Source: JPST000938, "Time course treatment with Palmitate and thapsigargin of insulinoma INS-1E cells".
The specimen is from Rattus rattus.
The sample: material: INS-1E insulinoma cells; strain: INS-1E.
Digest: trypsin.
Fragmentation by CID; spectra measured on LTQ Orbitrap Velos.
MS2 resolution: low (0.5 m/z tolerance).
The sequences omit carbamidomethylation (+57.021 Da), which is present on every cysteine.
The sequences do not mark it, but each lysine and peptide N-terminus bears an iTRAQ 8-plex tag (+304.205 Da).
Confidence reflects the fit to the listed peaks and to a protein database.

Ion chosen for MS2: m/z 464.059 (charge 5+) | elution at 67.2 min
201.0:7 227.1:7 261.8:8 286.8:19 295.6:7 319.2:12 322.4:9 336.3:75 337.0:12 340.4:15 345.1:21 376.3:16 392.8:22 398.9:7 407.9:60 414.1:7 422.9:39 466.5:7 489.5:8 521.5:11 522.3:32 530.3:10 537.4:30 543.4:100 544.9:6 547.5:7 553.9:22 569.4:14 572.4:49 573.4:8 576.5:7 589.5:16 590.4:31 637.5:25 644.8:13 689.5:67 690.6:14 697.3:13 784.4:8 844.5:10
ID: ALTVPELTQQM(ox)FDAK
Est. probability: 99%
Mods: oxidation on M11
Monoisotopic mass: 2315.2656 Da
Bond coverage: 10 of 14
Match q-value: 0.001
Stretches of unproven order: P5-L7, T8-Q9, A14-K15
Assigned peaks:
261.8 → y2^2
319.2 → y3^2
376.3 → b1
392.8 → y4^2
466.5 → y5^2
489.5 → b2
522.3 → y2
530.3 → y6^2
572.4 → b3-18
573.4 → b3-18 isotope
590.4 → b3
637.5 → y3
644.8 → y8^2
689.5 → b4
690.6 → b4 isotope
784.4 → y4